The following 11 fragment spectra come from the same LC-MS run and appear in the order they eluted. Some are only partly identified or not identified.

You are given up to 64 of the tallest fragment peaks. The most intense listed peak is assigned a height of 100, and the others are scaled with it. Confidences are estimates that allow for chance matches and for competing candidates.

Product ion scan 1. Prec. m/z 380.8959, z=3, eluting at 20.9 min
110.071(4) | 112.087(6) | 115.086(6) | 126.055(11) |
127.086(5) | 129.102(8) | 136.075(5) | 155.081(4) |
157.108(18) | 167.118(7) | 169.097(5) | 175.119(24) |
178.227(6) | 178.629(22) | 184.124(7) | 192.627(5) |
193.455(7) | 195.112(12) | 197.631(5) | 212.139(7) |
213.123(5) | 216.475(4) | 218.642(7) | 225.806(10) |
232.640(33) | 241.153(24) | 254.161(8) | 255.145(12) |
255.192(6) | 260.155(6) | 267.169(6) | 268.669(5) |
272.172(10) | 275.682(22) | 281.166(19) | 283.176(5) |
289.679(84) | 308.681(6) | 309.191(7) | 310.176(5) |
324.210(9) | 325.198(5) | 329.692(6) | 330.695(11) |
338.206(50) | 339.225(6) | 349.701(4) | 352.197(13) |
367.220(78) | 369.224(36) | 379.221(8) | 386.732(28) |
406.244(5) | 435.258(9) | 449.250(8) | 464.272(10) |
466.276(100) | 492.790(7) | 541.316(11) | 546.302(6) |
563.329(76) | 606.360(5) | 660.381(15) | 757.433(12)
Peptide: RQFAIPRPR
Certainty: 35%
Next best: RQFAIRPPR [25%]
Precursor neutral mass: 1139.666 Da
Peak labels, taking the likeliest candidate: 175.119 is y1 | 157.108 is y1-H2O | 255.145 is y2-NH3 | 272.172 is y2 | 435.258 is b7++ | 254.161 is y2-H2O | 492.790 is y8++ | 308.681 is b5++ | 112.087 is imm(R-NH3)

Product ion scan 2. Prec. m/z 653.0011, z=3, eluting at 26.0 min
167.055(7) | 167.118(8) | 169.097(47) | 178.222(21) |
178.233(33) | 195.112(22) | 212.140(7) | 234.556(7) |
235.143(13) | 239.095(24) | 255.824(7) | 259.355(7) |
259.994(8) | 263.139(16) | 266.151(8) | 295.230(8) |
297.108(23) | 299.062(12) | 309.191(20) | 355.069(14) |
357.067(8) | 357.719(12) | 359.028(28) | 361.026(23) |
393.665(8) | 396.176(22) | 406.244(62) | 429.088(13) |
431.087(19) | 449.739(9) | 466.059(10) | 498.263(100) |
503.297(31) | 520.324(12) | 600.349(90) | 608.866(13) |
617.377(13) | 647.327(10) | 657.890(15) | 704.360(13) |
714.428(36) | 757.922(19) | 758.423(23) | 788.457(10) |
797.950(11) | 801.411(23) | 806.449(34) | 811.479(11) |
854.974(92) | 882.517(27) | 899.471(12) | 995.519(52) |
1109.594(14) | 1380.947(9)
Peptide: not identified
Precursor neutral mass: 1955.981 Da

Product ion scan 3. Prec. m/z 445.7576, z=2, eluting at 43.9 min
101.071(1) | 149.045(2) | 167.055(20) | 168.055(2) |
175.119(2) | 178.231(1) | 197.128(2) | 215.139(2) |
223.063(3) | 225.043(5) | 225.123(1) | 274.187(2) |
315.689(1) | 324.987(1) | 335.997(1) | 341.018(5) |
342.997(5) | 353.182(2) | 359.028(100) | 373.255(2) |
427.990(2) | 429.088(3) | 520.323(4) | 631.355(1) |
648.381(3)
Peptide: ELQFVVR
Certainty: 90%
Modified residues: none
Intensity explained: 12%
Precursor neutral mass: 889.501 Da
Peak labels: 520.323 is y4 | 648.381 is y5 | 215.139 is a2 | 373.255 is y3 | 274.187 is y2 | 353.182 is b3-H2O | 175.119 is y1 | 631.355 is y5-NH3 | 225.123 is b2-H2O | 101.071 is imm(Q)

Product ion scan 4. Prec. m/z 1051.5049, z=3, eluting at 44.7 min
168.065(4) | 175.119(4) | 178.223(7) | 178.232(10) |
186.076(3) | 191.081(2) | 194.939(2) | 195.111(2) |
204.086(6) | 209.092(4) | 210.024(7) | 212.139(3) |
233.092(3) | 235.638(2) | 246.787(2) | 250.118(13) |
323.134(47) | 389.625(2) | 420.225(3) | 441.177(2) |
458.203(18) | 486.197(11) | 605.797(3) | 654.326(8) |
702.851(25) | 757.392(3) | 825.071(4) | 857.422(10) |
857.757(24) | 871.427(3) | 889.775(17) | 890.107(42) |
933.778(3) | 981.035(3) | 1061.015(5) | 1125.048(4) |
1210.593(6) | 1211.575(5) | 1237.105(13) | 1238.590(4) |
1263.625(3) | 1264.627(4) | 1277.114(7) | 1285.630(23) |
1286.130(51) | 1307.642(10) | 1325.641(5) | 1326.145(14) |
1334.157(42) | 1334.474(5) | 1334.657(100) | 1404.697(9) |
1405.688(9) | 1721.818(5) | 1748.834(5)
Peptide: (-17.03)-QPNYPPPQQNSRPNFPPPQNNPTQQQR
Certainty: 90%
Modified residues: cyclisation to pyroglutamate on the N-terminus
Intensity explained: 66%
Precursor neutral mass: 3151.493 Da
Peak labels: 1334.657 is y23++ isotope | 1286.130 is y22++ isotope | 323.134 is b3 | 1334.157 is y23++ | 702.851 is y12++ | 1285.630 is y22++ | 458.203 is a4 | 1326.145 is y23-NH3++ isotope | 1237.105 is y21++ | 486.197 is b4 | 1307.642 is y11 | 1405.688 is y12 isotope | 1404.697 is y12 | 654.326 is y11++ | 1277.114 is y22-NH3++ | 1210.593 is y10 | 1325.641 is y23-NH3++ | 209.092 is b2 | 175.119 is y1 | 605.797 is y10++ | 757.392 is y6 | 420.225 is int. PPPQ | 191.081 is b2-H2O

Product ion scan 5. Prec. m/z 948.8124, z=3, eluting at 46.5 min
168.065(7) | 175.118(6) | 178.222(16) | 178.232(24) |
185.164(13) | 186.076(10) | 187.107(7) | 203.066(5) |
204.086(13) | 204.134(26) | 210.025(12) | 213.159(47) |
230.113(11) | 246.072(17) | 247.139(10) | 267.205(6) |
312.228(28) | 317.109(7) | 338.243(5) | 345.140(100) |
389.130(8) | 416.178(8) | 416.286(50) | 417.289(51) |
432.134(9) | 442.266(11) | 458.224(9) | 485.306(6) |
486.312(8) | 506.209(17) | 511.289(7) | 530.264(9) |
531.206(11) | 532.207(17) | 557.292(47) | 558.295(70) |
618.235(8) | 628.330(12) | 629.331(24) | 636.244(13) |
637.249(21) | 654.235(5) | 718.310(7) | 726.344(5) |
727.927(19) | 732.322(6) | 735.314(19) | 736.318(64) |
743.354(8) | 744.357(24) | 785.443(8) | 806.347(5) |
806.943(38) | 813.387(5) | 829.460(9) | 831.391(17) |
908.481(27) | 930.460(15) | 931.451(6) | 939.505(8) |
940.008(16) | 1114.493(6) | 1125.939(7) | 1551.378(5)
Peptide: unassigned
Precursor neutral mass: 2843.415 Da

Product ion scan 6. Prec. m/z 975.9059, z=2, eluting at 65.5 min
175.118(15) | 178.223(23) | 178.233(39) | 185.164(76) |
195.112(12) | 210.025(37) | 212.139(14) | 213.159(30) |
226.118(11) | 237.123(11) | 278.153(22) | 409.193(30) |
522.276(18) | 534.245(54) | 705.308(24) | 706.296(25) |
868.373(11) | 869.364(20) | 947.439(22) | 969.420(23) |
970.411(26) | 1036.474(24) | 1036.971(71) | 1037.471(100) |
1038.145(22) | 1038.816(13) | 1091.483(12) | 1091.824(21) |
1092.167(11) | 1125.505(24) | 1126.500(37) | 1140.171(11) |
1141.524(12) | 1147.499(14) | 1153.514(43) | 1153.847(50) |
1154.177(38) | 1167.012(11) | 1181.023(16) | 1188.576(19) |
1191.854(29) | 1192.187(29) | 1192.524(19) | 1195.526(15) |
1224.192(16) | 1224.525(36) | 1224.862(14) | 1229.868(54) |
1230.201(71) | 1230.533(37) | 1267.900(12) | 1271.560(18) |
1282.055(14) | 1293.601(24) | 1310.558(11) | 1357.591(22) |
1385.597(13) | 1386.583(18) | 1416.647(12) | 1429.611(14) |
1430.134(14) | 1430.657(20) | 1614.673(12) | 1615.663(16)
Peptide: GSSSSGMSENMM(+15.99)NMLLMK
Certainty: 20%
Next best: GSSSSGMSENMMNM(+15.99)LLMK [20%]; GSSSSGMSENM(+15.99)MNMLLMK [20%]
Precursor neutral mass: 1949.797 Da
Peak labels, taking the likeliest candidate: 1293.601 is y11-CH4SO | 278.153 is y2 | 1357.591 is y11 | 1615.663 is y14-NH3 | 1614.673 is y14-H2O | 1141.524 is y9

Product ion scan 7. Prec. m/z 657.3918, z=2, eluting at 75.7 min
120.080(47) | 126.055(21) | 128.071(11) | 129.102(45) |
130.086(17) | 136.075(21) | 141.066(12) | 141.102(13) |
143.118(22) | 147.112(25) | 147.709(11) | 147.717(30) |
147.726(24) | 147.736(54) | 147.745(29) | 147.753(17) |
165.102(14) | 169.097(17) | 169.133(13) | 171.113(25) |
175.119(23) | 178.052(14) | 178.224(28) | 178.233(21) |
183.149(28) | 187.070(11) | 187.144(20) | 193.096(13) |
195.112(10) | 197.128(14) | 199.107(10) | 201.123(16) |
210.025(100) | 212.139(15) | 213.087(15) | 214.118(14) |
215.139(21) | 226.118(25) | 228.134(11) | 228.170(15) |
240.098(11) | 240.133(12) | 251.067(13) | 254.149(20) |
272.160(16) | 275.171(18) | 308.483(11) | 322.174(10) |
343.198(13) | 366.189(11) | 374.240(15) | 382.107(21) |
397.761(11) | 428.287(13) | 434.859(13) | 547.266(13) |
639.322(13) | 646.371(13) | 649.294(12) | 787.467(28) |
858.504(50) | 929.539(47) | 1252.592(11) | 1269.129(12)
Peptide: GLTLAAVNSLVQK
Certainty: 98%
Modified residues: none
Intensity explained: 25%
Precursor neutral mass: 1312.769 Da
Peak labels: 858.504 is y8 | 929.539 is y9 | 129.102 is y1-H2O | 787.467 is y7 | 147.112 is y1 | 171.113 is b2 | 143.118 is a2 | 254.149 is b3-H2O | 275.171 is y2 | 130.086 is y1-NH3 | 272.160 is b3 | 374.240 is y3

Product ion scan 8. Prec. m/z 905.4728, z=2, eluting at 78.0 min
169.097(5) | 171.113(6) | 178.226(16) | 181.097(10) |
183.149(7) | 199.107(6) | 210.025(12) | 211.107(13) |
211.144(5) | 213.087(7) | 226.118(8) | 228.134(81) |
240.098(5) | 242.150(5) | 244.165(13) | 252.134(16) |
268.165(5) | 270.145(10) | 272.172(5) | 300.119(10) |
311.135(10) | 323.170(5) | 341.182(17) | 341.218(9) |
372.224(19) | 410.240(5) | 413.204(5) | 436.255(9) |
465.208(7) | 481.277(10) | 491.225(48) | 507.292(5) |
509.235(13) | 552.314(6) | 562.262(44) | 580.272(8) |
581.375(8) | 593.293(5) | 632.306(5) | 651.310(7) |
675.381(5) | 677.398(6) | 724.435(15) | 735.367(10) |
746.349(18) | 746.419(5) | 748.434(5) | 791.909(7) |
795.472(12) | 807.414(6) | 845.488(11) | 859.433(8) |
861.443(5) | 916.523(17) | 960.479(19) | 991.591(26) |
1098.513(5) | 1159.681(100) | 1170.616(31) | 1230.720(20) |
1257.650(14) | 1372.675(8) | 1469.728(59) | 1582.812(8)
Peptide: VQLPDSPITINMEPQK
Certainty: 98%
Modified residues: none
Intensity explained: 36%
Precursor neutral mass: 1808.931 Da
Peak labels: 228.134 is b2 | 1469.728 is y13 | 1170.616 is y10 | 372.224 is y3 | 960.479 is y8 | 746.349 is y6 | 1257.650 is y11 | 211.107 is b2-NH3 | 735.367 is y13++ | 300.119 is int. PDS | 341.218 is b3 | 859.433 is y7 | 1582.812 is y14 | 1372.675 is y12 | 791.909 is y14++ | 413.204 is int. LPDS | 632.306 is y5

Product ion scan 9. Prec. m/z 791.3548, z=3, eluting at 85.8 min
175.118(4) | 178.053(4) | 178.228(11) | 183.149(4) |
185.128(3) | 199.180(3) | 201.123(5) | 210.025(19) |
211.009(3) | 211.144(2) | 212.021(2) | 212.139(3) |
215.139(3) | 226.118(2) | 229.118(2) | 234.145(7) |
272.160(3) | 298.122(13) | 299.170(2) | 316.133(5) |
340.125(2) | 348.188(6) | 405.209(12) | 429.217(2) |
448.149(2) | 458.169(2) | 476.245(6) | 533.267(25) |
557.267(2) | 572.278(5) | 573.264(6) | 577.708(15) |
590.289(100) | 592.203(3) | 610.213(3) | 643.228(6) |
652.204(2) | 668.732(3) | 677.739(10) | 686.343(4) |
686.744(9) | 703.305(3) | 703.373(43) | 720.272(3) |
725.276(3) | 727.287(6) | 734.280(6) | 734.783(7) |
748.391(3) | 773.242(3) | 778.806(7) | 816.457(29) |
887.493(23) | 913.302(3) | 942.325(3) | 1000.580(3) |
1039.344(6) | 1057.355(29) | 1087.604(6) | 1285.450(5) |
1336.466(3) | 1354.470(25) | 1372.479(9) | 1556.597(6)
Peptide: GSASSGM(+15.99)SGGM(+15.99)DPMSLALLGGAGNSK
Certainty: 99%
Modified residues: oxidation on M7 and oxidation on M11
Intensity explained: 70%
Precursor neutral mass: 2371.043 Da
Peak labels: 590.289 is y7 | 703.373 is y8 | 1057.355 is b12 | 816.457 is y9 | 533.267 is y6 | 1354.470 is b15-H2O | 887.493 is y10 | 298.122 is int. PMS-H2O | 405.209 is y4 | 1372.479 is b15 | 234.145 is y2 | 476.245 is y5 | 1556.597 is b17 | 1039.344 is b12-H2O | 348.188 is y3 | 573.264 is y7-NH3 | 1087.604 is y12 | 316.133 is int. PMS | 572.278 is y7-H2O | 1285.450 is b14 | 201.123 is int. SL | 686.343 is y8-NH3 | 185.128 is int. LA | 942.325 is b11 | 272.160 is int. SLA | 1000.580 is y11 | 429.217 is int. PMSL | 299.170 is int. LGGA

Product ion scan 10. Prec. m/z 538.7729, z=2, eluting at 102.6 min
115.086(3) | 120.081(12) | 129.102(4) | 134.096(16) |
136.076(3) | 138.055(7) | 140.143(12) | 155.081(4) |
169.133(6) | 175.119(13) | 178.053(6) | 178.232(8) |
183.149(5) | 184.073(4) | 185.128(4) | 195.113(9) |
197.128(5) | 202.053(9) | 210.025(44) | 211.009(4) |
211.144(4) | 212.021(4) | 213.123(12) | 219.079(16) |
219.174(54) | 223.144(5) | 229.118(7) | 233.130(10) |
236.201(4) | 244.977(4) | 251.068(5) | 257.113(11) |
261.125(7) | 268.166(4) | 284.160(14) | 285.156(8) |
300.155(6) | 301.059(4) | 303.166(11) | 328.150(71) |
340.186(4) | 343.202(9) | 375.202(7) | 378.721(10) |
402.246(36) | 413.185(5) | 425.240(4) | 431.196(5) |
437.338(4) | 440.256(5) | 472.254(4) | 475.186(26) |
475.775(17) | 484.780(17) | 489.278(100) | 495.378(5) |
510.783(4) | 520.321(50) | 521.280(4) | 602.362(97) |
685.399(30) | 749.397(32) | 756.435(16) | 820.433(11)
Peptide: (+42.01)-M(+15.99)ADVLSNLR
Certainty: 35%
Precursor neutral mass: 1075.531 Da
Peak labels: 489.278 is y4 | 602.362 is y5 | 402.246 is y3 | 475.186 is b4 | 175.119 is y1 | 472.254 is y4-NH3

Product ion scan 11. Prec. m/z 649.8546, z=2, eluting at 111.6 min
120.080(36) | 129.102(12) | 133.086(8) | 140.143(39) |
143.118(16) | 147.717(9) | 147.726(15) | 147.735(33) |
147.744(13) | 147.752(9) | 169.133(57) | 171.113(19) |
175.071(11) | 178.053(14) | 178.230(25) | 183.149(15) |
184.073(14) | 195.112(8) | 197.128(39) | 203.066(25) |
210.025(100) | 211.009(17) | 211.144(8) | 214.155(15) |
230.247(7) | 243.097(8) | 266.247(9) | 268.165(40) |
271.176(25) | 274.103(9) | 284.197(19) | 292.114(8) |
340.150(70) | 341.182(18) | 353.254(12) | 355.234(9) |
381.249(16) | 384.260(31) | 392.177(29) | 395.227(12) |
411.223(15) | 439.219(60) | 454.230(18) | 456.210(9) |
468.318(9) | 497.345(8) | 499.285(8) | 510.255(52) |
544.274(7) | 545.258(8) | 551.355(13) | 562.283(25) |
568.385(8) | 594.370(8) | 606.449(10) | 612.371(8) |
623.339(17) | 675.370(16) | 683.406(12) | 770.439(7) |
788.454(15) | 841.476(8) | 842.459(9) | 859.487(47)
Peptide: no reliable match
Precursor neutral mass: 1297.695 Da

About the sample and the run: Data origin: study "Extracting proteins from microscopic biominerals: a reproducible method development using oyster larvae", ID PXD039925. Sample origin: Magallana hongkongensis. Method development for extracting proteins from microscopic biominerals, using the larval shells of the Hong Kong oyster. Shell proteins were extracted and analysed by bottom-up proteomics to establish a reproducible workflow. Enzymatic digestion was performed using trypsin. The instrument was Orbitrap Fusion Lumos, and the fragmentation method was HCD.